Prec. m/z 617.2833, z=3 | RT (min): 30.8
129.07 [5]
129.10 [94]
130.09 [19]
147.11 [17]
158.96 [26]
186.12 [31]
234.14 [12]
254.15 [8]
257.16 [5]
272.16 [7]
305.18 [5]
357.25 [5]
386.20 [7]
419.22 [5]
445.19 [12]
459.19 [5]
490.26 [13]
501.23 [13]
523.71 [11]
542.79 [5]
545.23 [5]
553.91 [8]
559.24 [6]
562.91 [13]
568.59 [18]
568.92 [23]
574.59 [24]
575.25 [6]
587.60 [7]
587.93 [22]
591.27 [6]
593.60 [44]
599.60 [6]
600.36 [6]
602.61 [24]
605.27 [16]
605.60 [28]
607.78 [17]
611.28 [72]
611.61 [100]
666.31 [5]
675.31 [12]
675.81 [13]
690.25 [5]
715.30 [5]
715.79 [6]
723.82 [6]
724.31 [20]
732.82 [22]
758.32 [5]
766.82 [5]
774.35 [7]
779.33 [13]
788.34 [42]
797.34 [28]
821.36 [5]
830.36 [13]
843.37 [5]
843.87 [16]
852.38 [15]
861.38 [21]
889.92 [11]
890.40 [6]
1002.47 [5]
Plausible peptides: {"AGKEDIQHEADKANGTK, carrying a calcium ion in place of two protons (+37.947 Da) at an undetermined site": "90%"}
Ion assignments:
mz,ion
611.61,precursor-NH3+++
129.10,y1-H2O
611.28,precursor-H2O+++
593.60,y16+++
788.34,y14-H2O++
186.12,int GK
797.34,y14++
574.59,y15+++
732.82,y13++
861.38,y15++
724.31,y13-NH3++
130.09,y1-NH3
147.11,y1
843.87,b16-NH3++
852.38,b16++
675.81,y12++ M+1
501.23,b5
490.26,y5
675.31,y12++
523.71,b9++
889.92,y16++
386.20,b4
559.24,b10++
723.82,y13-H2O++
600.36,y6-H2O
129.07,b2
419.22,y4
666.31,y12-H2O++
843.37,b16-H2O++
305.18,y3
257.16,b3

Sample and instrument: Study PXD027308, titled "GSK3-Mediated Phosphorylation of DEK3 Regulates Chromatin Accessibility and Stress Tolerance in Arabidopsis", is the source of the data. The biological source of the sample is Arabidopsis thaliana. Experimental condition: material: seedling nuclei; time: 10 days old; treatment: GFP immunoprecipitation; extract: anti-GFP pull-down of cross-linked nuclear extract. Digested with trypsin. MS instrument: Q Exactive | fragmentation: HCD.